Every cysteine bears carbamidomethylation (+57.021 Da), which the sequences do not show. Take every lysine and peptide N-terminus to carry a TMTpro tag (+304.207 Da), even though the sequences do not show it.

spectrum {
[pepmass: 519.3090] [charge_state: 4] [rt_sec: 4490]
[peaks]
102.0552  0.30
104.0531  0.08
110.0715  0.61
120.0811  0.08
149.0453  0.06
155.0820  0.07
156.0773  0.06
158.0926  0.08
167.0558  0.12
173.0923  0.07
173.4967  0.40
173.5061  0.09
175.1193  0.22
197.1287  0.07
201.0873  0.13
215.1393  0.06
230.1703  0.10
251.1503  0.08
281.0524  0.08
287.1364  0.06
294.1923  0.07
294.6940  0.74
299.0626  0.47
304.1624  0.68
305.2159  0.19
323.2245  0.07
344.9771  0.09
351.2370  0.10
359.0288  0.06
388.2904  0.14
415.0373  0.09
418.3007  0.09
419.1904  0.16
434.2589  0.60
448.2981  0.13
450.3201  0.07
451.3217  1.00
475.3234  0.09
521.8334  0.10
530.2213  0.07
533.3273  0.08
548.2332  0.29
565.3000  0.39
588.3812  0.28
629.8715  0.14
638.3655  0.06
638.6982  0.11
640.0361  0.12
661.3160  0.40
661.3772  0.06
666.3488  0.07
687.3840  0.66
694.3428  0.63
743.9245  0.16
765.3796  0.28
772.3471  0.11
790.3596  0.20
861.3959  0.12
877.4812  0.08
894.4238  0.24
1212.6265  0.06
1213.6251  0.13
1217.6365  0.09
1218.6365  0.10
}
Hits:
#1 KGTFTDDLHK, very strong
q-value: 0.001
Order not fixed by the main ion series: K1-T3, T5-D6
What each peak is: y1+ = 451.3217, y2+ = 588.3812, y2++ = 294.6940, y3++ = 351.2370, b3++ = 448.2981, b4++ = 521.8334, b6++ = 629.8715, b7++ = 687.3840, b8++ = 743.9245, immonium H = 110.0715, immonium F = 120.0811, cleaved tag = 305.2159
Probable second peptide in the scan: EMEAELEDER [z=3] - y1+ = 175.1193, y2+ = 304.1624, y3+ = 419.1904, y4+ = 548.2332, b2+ = 565.3000, y5+ = 661.3160, b3+ = 694.3428, b4+ = 765.3796, y6+ = 790.3596, y7+ = 861.3959, b5+ = 894.4238

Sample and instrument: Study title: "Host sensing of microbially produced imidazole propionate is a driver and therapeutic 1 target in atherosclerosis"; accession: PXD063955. Origin (species): Mus musculus. Enzyme: trypsin. Instrument = Orbitrap Fusion; fragmentation = HCD.